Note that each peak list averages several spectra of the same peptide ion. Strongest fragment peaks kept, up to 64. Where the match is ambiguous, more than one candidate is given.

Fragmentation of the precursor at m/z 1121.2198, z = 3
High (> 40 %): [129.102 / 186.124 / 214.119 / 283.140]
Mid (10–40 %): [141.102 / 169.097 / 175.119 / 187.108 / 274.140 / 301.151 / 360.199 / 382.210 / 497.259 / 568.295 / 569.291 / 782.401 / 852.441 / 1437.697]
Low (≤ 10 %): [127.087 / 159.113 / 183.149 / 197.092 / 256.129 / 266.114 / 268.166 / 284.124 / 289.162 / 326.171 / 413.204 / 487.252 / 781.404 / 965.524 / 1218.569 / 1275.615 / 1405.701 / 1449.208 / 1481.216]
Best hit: VSVSPIDIGC(cam)QPGAEANIAPM(ox)C(cam)LLANVAHANR 0.90
Mods: carbamidomethylation on C10, oxidation on M21 and carbamidomethylation on C22 | Formula: C141H233N43O46S3 | Calculated mass: 3360.6377 Da | Matched intensity: 40% | Protein match: Keratin, type I cuticular Ha8 (KRT38, O76015) | Protein positions: 23-54 | Order not shown by the fragments: V1-S2, V3-L23, N26-V27
Peak annotations:
* 159.113 = a2
* 169.097 = b2-H2O
* 175.119 = y1
* 187.108 = b2
* 256.129 = int. SVS-H2O
* 268.166 = b3-H2O
* 274.140 = int. SVS
* 283.140 = int. QPG
* 289.162 = y2
* 326.171 = int. PID
* 360.199 = y3
* 413.204 = int. SPID
* 497.259 = y4
* 568.295 = y5
* 781.404 = y7
* 852.441 = y8
* 965.524 = y9
* 1437.697 = y27-H2O^2+

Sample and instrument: Taxon: Homo sapiens. For these spectra the fragmentation method was HCD.